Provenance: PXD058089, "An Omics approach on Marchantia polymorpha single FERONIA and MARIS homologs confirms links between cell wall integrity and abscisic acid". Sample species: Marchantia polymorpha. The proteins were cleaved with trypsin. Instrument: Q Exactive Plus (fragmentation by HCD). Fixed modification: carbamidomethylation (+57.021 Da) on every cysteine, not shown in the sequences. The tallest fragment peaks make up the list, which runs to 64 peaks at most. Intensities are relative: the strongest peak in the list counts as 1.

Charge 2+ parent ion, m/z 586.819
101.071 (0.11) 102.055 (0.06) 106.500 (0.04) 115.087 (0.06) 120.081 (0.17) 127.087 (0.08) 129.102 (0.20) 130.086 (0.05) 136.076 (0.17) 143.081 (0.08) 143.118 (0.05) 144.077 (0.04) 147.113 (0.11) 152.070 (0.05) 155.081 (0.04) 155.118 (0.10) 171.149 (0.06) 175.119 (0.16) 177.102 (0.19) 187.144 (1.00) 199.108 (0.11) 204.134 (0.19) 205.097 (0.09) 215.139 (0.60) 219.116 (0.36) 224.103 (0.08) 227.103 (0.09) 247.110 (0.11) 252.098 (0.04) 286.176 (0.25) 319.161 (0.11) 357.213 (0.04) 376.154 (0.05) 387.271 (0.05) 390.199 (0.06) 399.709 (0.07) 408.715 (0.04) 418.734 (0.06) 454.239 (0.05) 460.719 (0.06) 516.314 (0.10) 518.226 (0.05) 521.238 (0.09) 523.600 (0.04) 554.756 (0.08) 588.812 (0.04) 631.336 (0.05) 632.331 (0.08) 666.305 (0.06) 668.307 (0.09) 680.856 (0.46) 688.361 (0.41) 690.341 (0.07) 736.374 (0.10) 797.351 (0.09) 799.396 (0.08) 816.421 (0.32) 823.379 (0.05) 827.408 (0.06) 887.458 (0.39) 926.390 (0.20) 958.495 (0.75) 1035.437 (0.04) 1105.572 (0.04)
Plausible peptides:
#1 TLAAQGDEIVR (secure, 99%)
Theoretical neutral mass: 1171.6197 Da
Intensity explained: 51%
Cleavages seen: 8 of 10
Order not fixed by the main ion series: T1-L2, I9-V10
Annotated peaks:
101.071 (0.11) [imm(Q)] 102.055 (0.06) [imm(E)] 106.500 (0.04) [?] 115.087 (0.06) [AA-CO internal] 120.081 (0.17) [?] 127.087 (0.08) [?] 129.102 (0.20) [?] 130.086 (0.05) [?] 136.076 (0.17) [?] 143.081 (0.08) [AA internal] 143.118 (0.05) [?] 144.077 (0.04) [?] 147.113 (0.11) [?] 152.070 (0.05) [?] 155.081 (0.04) [?] 155.118 (0.10) [?] 171.149 (0.06) [?] 175.119 (0.16) [y1] 177.102 (0.19) [?] 187.144 (1.00) [a2] 199.108 (0.11) [?] 204.134 (0.19) [?] 205.097 (0.09) [?] 215.139 (0.60) [b2] 219.116 (0.36) [?] 224.103 (0.08) [?] 227.103 (0.09) [?] 247.110 (0.11) [?] 252.098 (0.04) [?] 286.176 (0.25) [b3] 319.161 (0.11) [?] 357.213 (0.04) [b4] 376.154 (0.05) [?] 387.271 (0.05) [y3] 390.199 (0.06) [?] 399.709 (0.07) [y7-H2O²⁺] 408.715 (0.04) [y7²⁺] 418.734 (0.06) [?] 454.239 (0.05) [?] 460.719 (0.06) [?] 516.314 (0.10) [y4] 518.226 (0.05) [?] 521.238 (0.09) [?] 523.600 (0.04) [?] 554.756 (0.08) [?] 588.812 (0.04) [?] 631.336 (0.05) [y5] 632.331 (0.08) [?] 666.305 (0.06) [?] 668.307 (0.09) [?] 680.856 (0.46) [?] 688.361 (0.41) [y6] 690.341 (0.07) [?] 736.374 (0.10) [?] 797.351 (0.09) [?] 799.396 (0.08) [y7-NH3] 816.421 (0.32) [y7] 823.379 (0.05) [?] 827.408 (0.06) [?] 887.458 (0.39) [y8] 926.390 (0.20) [?] 958.495 (0.75) [y9] 1035.437 (0.04) [?] 1105.572 (0.04) [?]
Another precursor seems to contribute: M(ox)VEEFMADGK (2+), giving 147.11 -> y1, 204.13 -> y2, 247.11 -> b2, 319.16 -> y3, 376.15 -> b3, 390.20 -> y4, 521.24 -> y5, 668.31 -> y6, 797.35 -> y7, 926.39 -> y8